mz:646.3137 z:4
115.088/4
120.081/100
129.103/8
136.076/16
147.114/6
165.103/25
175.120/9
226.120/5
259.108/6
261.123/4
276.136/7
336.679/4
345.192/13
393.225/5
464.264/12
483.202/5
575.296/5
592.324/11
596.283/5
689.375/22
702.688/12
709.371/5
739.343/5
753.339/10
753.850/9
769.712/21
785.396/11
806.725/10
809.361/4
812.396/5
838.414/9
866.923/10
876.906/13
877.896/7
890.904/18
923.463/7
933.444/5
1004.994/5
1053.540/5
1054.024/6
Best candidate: FQGGSPYIYPLYGLGELPQAFAR + a calcium ion in place of two protons (+37.947 Da) (site open) - 0.90
Labelled peaks: immonium F (120.08), immonium Y (136.08), y1 (175.12), internal PQ (226.12), b2-NH3 (259.11), internal PY (261.12), b2 (276.14), y6-NH3^2 (336.68), y6^2 (345.19), y3 (393.23), y4 (464.26), y5-NH3 (575.30), y5 (592.32), y6 (689.38), y14^2 (785.40), y15^2 (866.92), y16^2 (923.46), y17^2 (1004.99), y18^2 (1053.54)

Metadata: The enzyme used for digestion was trypsin. Frag. method: HCD.